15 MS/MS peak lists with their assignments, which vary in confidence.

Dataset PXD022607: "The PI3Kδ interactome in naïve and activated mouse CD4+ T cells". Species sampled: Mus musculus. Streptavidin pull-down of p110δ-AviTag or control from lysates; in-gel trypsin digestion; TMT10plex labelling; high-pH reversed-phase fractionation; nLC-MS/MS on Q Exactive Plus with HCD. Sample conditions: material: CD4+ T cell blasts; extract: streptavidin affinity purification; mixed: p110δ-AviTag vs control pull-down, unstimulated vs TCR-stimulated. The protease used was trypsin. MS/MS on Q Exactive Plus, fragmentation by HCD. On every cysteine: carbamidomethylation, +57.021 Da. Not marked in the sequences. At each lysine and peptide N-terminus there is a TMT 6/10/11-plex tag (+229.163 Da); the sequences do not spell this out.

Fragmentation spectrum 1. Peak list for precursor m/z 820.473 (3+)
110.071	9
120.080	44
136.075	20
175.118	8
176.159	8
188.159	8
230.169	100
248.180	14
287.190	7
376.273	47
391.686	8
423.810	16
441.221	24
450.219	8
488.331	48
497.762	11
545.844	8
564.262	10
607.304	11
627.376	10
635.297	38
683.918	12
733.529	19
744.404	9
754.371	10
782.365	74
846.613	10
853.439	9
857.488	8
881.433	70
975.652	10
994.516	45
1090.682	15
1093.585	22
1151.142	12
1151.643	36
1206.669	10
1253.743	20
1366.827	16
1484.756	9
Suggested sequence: GM[Dioxidation]GGAFVLVLYDEIKK
Estimated confidence: strong
Lower-ranked matches: none
Bond coverage: 14 of 15; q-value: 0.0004; Precursor neutral mass: 2458.397 Da; Residues whose order the peaks leave open: none
Assigned peaks: 376.273 (y1 +K), 733.529 (y2 +K), 846.613 (y3 +I), 423.810 (y3^2), 975.652 (y4 +E), 488.331 (y4^2), 1090.682 (y5 +D), 545.844 (y5^2), 1253.743 (y6 +Y), 627.376 (y6^2), 1366.827 (y7 +L), 683.918 (y7^2), 287.190 (b1 +G), 450.219 (b2 +M[Dioxidation]), 564.262 (b4 +GG), 635.297 (b5 +A), 782.365 (b6 +F), 881.433 (b7 +V), 994.516 (b8 +L), 1093.585 (b9 +V), 1206.669 (b10 +L), 1484.756 (b12 +YD), 607.304 (a5), 754.371 (a6), 853.439 (a7), 120.080 (immonium F), 136.075 (immonium Y), 230.169 (cleaved tag)

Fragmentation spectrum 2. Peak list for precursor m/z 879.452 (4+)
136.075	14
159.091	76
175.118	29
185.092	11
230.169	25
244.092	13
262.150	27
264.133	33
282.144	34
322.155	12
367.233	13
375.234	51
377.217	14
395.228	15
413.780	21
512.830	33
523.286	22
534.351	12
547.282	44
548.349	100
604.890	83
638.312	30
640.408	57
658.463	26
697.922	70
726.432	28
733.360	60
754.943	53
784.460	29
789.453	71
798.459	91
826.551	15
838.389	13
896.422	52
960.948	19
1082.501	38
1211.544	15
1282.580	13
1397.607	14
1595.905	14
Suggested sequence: AKPAPTALAN[Deamidated]GGSPPSLQDAEWYWGDISR
Estimated confidence: very strong
Lower-ranked matches: none
Bond coverage: 20 of 28; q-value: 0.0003; Protein's organism: Mus musculus; Precursor neutral mass: 3513.779 Da; Residues whose order the peaks leave open: A1-K2, P3-A4, P5-T6, P14-Q18, G25-D26
Assigned peaks: 175.118 (y1 +R), 262.150 (y2 +S), 375.234 (y3 +I), 547.282 (y5 +GD), 733.360 (y6 +W), 896.422 (y7 +Y), 1082.501 (y8 +W), 1211.544 (y9 +E), 1282.580 (y10 +A), 1397.607 (y11 +D), 658.463 (b2 +AK), 826.551 (b4 +PA), 413.780 (b4^2), 512.830 (b6^2 +PT), 548.349 (b7^2 +A), 604.890 (b8^2 +L), 640.408 (b9^2 +A), 697.922 (b10^2 +N[Deamidated]), 726.432 (b11^2 +G), 754.943 (b12^2 +G), 1595.905 (b13 +S), 798.459 (b13^2), 789.453 (b13-H2O^2), 185.092 (internal SP), 244.092 (internal QD), 264.133 (internal SPP-H2O), 282.144 (internal SPP), 395.228 (internal PPSL), 523.286 (internal PPSLQ), 638.312 (internal PPSLQD), 136.075 (immonium Y), 159.091 (immonium W), 230.169 (cleaved tag)

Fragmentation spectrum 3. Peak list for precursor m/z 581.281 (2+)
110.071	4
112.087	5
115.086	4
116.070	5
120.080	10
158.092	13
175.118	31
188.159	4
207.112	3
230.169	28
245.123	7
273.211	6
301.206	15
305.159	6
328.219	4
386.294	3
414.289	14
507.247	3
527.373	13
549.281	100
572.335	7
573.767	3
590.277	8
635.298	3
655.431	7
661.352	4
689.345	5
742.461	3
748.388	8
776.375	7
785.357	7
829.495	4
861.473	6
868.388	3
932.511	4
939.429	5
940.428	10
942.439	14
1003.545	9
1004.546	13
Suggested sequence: M[Dioxidation]GGM[Oxidation]VSFR
Estimated confidence: very weak
Lower-ranked matches: none
Precursor neutral mass: 1160.547 Da
Assigned peaks: 175.118 (y1 +R), 507.247 (b3 +M[Dioxidation]GG), 158.092 (y1-NH3), 305.159 (y2-NH3), 590.277 (b4-CH4SO), 689.345 (b5-CH4SO), 549.281 (p-CH4SO^2), 112.087 (immonium R-NH3), 120.080 (immonium F), 230.169 (cleaved tag)

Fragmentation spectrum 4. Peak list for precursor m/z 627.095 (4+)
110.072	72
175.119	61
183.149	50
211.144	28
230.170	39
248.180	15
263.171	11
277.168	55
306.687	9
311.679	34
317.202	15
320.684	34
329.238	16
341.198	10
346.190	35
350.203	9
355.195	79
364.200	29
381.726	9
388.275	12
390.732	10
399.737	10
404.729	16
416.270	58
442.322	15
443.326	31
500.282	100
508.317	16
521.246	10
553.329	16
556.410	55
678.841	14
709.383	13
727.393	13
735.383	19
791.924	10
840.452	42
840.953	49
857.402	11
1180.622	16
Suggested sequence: VSHSSKKGGHTSSASSDR selected as M+3
Estimated confidence: moderate
Lower-ranked matches: none
Precursor neutral mass: 2504.351 Da (M+3 peak)
Assigned peaks: 175.119 (y1 +R), 329.238 (b1 +V), 416.270 (b2 +S), 553.329 (b3 +H), 277.168 (b3^2), 320.684 (b4^2 +S), 727.393 (b5 +S), 364.200 (b5^2), 311.679 (b4-H2O^2), 709.383 (b5-H2O), 355.195 (b5-H2O^2), 388.275 (a2), 110.072 (immonium H), 230.170 (cleaved tag)

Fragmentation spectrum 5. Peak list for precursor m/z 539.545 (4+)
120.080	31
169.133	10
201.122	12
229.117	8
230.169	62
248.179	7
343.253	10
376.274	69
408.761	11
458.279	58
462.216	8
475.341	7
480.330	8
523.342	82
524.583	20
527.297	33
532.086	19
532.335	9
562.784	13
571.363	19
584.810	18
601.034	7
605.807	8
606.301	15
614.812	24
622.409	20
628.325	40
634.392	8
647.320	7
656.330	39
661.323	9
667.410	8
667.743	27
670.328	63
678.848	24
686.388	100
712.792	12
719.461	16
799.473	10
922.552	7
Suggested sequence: LDLDLTSDSQPPVFK with a sodium ion in place of a proton (+21.982 Da) (unlocalised)
Estimated confidence: strong
Lower-ranked matches: none
Protein's organism: Mus musculus; Precursor neutral mass: 2154.151 Da
Assigned peaks: 376.274 (y1 +K), 523.342 (y2 +F), 622.409 (y3 +V), 719.461 (y4 +P), 408.761 (y5^2 +P), 584.810 (y8^2 +D[Cation:Na]SQ), 628.325 (y9^2 +S), 678.848 (y10^2 +T), 343.253 (b1 +L), 458.279 (b2 +D), 571.363 (b3 +L), 686.388 (b4 +D), 799.473 (b5 +L), 201.122 (internal DL-CO), 229.117 (internal DL), 120.080 (immonium F), 230.169 (cleaved tag)

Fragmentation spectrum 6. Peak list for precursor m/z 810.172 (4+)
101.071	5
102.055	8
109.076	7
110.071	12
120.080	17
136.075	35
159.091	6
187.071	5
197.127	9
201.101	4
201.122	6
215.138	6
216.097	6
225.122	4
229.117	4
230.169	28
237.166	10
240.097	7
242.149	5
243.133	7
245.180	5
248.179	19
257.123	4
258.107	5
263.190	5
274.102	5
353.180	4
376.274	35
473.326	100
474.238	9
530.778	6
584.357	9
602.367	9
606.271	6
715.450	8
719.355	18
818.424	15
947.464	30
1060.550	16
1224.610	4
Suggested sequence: CESLVEIYSQLQQEIGAASGELEPK selected as M+1
Estimated confidence: strong
Lower-ranked matches: none
Bond coverage: 9 of 24; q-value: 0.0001; Protein's organism: Mus musculus; Precursor neutral mass: 3236.659 Da (M+1 peak); Residues whose order the peaks leave open: C1-S3, Y8-E21
Assigned peaks: 376.274 (y1 +K), 473.326 (y2 +P), 237.166 (y2^2), 602.367 (y3 +E), 715.450 (y4 +L), 606.271 (b3 +CES), 719.355 (b4 +L), 818.424 (b5 +V), 947.464 (b6 +E), 1060.550 (b7 +I), 584.357 (y3-H2O), 187.071 (internal GE), 201.122 (internal SL), 215.138 (internal EI-CO), 216.097 (internal SQ), 225.122 (internal EI-H2O), 229.117 (internal VE), 240.097 (internal QE-H2O), 242.149 (internal QL), 243.133 (internal EI), 257.123 (internal QQ), 258.107 (internal QE), 274.102 (internal SGE), 101.071 (immonium Q), 102.055 (immonium E), 136.075 (immonium Y), 230.169 (cleaved tag)

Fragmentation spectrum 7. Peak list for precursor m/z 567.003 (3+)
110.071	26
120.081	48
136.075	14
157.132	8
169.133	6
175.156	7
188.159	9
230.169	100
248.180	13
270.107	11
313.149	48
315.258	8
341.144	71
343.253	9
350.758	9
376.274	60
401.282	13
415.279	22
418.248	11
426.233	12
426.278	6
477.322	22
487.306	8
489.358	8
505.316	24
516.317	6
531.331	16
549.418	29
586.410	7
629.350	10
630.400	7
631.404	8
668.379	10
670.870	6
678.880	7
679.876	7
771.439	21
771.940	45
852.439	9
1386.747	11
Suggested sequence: IKEW[Oxidation]YEK
Estimated confidence: strong
Lower-ranked matches: none
Bond coverage: 6 of 6; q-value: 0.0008; Precursor neutral mass: 1697.987 Da; Residues whose order the peaks leave open: none
Assigned peaks: 376.274 (y1 +K), 505.316 (y2 +E), 668.379 (y3 +Y), 678.880 (y6^2 +KEW[Oxidation]), 343.253 (b1 +I), 350.758 (b2^2 +K), 415.279 (b3^2 +E), 516.317 (b4^2 +W[Oxidation]), 487.306 (y2-H2O), 852.439 (y4-H2O), 315.258 (a1), 136.075 (immonium Y), 230.169 (cleaved tag)

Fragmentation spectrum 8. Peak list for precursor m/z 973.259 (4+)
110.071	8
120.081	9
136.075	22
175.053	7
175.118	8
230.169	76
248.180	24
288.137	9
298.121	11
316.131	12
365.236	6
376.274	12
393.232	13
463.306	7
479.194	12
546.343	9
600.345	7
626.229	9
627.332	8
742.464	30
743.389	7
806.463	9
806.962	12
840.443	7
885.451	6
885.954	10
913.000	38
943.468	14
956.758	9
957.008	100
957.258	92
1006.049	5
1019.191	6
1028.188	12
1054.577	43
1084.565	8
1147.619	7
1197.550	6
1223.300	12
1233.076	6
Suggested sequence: YYAVNYPLRDGIDDESYEAIFKPVM[Oxidation]SK selected as M+3
Estimated confidence: moderate
Lower-ranked matches: YYAVN[Deamidated]YPLRDGIDDESYEAIFKPVM[Oxidation]SK selected as M+2, very weak
Deamidation and a 13C precursor both add about 1 Da.
Protein's organism: Mus musculus; Precursor neutral mass: 3889.007 Da (M+3 peak)
Assigned peaks under the best match: 376.274 (y1 +K), 463.306 (y2 +S), 806.463 (y5 +PVM[Oxidation]), 393.232 (b1 +Y), 627.332 (b3 +YA), 840.443 (b5 +VN), 885.451 (b13^2), 546.343 (y3-CH4SO), 742.464 (y5-CH4SO), 365.236 (a1), 120.081 (immonium F), 136.075 (immonium Y), 230.169 (cleaved tag), 885.954 (b13^2 iso1)

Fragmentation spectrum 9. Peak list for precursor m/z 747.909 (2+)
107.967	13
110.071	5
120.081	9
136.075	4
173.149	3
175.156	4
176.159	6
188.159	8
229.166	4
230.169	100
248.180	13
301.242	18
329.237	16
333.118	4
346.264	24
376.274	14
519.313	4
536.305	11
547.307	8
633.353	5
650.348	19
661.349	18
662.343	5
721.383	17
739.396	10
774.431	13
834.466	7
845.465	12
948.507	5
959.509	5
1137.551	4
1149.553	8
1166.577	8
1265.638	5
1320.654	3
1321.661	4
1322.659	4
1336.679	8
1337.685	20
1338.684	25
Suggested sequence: VW[Dioxidation]NLANCK
Estimated confidence: strong
Lower-ranked matches: none
Bond coverage: 7 of 7; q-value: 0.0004; Protein's organism: Mus musculus; Precursor neutral mass: 1493.803 Da; Residues whose order the peaks leave open: none
Assigned peaks: 376.274 (y1 +K), 536.305 (y2 +C), 650.348 (y3 +N), 721.383 (y4 +A), 834.466 (y5 +L), 948.507 (y6 +N), 1166.577 (y7 +W[Dioxidation]), 329.237 (b1 +V), 547.307 (b2 +W[Dioxidation]), 661.349 (b3 +N), 774.431 (b4 +L), 845.465 (b5 +A), 959.509 (b6 +N), 1149.553 (y7-NH3), 301.242 (a1), 519.313 (a2), 633.353 (a3), 739.396 (p-NH3^2), 333.118 (internal W[Dioxidation]N), 230.169 (cleaved tag)

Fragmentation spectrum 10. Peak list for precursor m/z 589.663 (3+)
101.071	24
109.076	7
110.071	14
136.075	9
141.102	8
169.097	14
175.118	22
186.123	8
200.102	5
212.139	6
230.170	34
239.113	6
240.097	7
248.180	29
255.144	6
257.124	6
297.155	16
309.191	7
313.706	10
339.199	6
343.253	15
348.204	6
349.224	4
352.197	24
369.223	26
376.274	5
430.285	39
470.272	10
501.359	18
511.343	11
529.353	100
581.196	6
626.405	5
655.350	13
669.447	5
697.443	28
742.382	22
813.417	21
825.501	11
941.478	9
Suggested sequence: LSVPAQQASGQTPPR selected as M+1
Estimated confidence: very strong
Lower-ranked matches: none
Bond coverage: 12 of 14; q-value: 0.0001; Protein's organism: Mus musculus; Precursor neutral mass: 1765.967 Da (M+1 peak); Residues whose order the peaks leave open: G10-Q11
Assigned peaks: 175.118 (y1 +R), 369.223 (y3 +PP), 470.272 (y4 +T), 655.350 (y6 +GQ), 742.382 (y7 +S), 813.417 (y8 +A), 941.478 (y9 +Q), 343.253 (b1 +L), 430.285 (b2 +S), 529.353 (b3 +V), 626.405 (b4 +P), 697.443 (b5 +A), 825.501 (b6 +Q), 255.144 (y2-NH3), 352.197 (y3-NH3), 511.343 (b3-H2O), 501.359 (a3), 669.447 (a5), 141.102 (internal PA-CO), 169.097 (internal PA), 200.102 (internal AQ), 257.124 (internal QQ), 297.155 (internal PAQ), 101.071 (immonium Q), 230.170 (cleaved tag)

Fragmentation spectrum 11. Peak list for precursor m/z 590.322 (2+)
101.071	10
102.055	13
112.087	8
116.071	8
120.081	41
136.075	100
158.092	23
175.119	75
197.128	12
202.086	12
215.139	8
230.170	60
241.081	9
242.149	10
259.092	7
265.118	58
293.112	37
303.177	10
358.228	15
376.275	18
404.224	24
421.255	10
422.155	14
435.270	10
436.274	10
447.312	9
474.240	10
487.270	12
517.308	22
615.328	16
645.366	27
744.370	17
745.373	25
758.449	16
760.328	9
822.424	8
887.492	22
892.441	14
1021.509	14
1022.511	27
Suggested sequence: QEEQFIR selected as M+1
Estimated confidence: strong
Lower-ranked matches: none
Bond coverage: 4 of 6; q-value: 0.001; Protein's organism: Mus musculus; Precursor neutral mass: 1178.629 Da (M+1 peak); Residues whose order the peaks leave open: E3-Q4, F5-I6
Assigned peaks: 175.119 (y1 +R), 435.270 (y3 +FI), 358.228 (b1 +Q), 487.270 (b2 +E), 744.370 (b4 +EQ), 158.092 (y1-NH3), 101.071 (immonium Q), 102.055 (immonium E), 112.087 (immonium R-NH3), 120.081 (immonium F), 230.170 (cleaved tag), 745.373 (b4 iso1)

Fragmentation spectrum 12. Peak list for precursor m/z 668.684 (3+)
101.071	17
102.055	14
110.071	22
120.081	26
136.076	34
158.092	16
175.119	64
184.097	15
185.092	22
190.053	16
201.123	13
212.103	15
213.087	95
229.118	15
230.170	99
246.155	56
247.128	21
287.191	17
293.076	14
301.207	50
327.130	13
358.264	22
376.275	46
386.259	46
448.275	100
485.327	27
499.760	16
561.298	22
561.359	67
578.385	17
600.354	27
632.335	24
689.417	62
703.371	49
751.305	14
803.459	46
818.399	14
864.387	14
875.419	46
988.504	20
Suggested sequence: AFLQNPDLGDAASVEAR selected as M+1
Estimated confidence: very strong
Lower-ranked matches: none
Bond coverage: 13 of 16; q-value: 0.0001; Protein's organism: Mus musculus; Precursor neutral mass: 2003.030 Da (M+1 peak); Residues whose order the peaks leave open: P6-D7, S13-E15
Assigned peaks: 175.119 (y1 +R), 246.155 (y2 +A), 561.298 (y5 +SVE), 632.335 (y6 +A), 703.371 (y7 +A), 818.399 (y8 +D), 875.419 (y9 +G), 988.504 (y10 +L), 301.207 (b1 +A), 448.275 (b2 +F), 561.359 (b3 +L), 689.417 (b4 +Q), 803.459 (b5 +N), 158.092 (y1-NH3), 185.092 (internal PD-CO), 201.123 (internal DL-CO), 212.103 (internal NP), 213.087 (internal PD), 229.118 (internal DL), 327.130 (internal NPD), 101.071 (immonium Q), 102.055 (immonium E), 120.081 (immonium F), 230.170 (cleaved tag)

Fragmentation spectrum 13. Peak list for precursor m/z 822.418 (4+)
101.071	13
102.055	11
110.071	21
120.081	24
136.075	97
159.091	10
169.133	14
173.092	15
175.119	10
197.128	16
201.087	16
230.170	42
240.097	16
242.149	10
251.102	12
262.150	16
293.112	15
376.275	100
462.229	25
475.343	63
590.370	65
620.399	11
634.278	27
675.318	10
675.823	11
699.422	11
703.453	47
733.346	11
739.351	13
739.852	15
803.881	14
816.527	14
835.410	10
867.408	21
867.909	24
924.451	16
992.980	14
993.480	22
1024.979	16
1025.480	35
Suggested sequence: EM[Oxidation]AEIRDQMQQQLSDYEQLLDVK selected as M+2
Estimated confidence: weak
Lower-ranked matches: EMAEIRDQM[Oxidation]QQQLSDYEQLLDVK selected as M+2, very weak
The site of the modification is ambiguous.
Protein's organism: Mus musculus; Precursor neutral mass: 3285.643 Da (M+2 peak)
Assigned peaks under the best match: 376.275 (y1 +K), 475.343 (y2 +V), 590.370 (y3 +D), 703.453 (y4 +L), 675.318 (b9^2), 739.351 (b10^2 +Q), 867.408 (b12^2 +QQ), 1024.979 (b15^2 +LSD), 173.092 (internal AE-CO), 201.087 (internal AE), 242.149 (internal QL), 293.112 (internal YE), 101.071 (immonium Q), 102.055 (immonium E), 136.075 (immonium Y), 230.170 (cleaved tag), 675.823 (b9^2 iso1), 739.852 (b10^2 iso1), 867.909 (b12^2 iso1), 1025.480 (b15^2 iso1)

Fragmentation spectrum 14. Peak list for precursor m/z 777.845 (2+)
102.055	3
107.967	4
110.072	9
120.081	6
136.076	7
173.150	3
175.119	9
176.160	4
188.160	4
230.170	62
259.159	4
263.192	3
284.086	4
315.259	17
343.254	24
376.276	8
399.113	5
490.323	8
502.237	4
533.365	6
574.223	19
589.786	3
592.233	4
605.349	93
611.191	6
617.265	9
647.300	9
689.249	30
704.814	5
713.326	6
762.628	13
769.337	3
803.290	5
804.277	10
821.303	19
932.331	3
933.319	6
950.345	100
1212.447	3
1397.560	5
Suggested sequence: IFDPQNPDDNE with a sodium ion in place of a proton (+21.982 Da); the site is not settled
Estimated confidence: strong
Lower-ranked matches: none
Protein's organism: Mus musculus; Precursor neutral mass: 1553.675 Da
Assigned peaks: 284.086 (y2 +NE[Cation:Na]), 399.113 (y3 +D), 611.191 (y5 +PD), 950.345 (y8 +PQN), 1212.447 (y10 +FD), 343.254 (b1 +I), 490.323 (b2 +F), 605.349 (b3 +D), 932.331 (y8-H2O), 933.319 (y8-NH3), 315.259 (a1), 769.337 (p-NH3^2), 120.081 (immonium F), 230.170 (cleaved tag)

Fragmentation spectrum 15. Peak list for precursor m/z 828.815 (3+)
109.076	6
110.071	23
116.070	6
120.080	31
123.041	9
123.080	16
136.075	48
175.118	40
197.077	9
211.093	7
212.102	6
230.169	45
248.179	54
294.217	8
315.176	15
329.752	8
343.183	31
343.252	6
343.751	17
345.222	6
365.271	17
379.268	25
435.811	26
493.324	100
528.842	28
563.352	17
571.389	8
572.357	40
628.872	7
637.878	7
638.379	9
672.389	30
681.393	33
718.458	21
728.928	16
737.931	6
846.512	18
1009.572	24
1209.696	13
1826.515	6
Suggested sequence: KVAIDASMSIYQFLIAVR selected as M+1
Estimated confidence: very strong
Lower-ranked matches: none
Bond coverage: 15 of 17; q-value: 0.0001; Protein's organism: Mus musculus; Precursor neutral mass: 2483.423 Da (M+1 peak); Residues whose order the peaks leave open: A16-V17
Assigned peaks: 175.118 (y1 +R), 345.222 (y3 +AV), 571.389 (y5 +LI), 718.458 (y6 +F), 846.512 (y7 +Q), 1009.572 (y8 +Y), 1209.696 (y10 +SI), 294.217 (b1^2 +K), 343.751 (b2^2 +V), 379.268 (b3^2 +A), 435.811 (b4^2 +I), 493.324 (b5^2 +D), 528.842 (b6^2 +A), 572.357 (b7^2 +S), 637.878 (b8^2 +M), 681.393 (b9^2 +S), 737.931 (b10^2 +I), 563.352 (b7-H2O^2), 628.872 (b8-H2O^2), 672.389 (b9-H2O^2), 728.928 (b10-H2O^2), 120.080 (immonium F), 136.075 (immonium Y), 230.169 (cleaved tag), 638.379 (b8^2 iso1)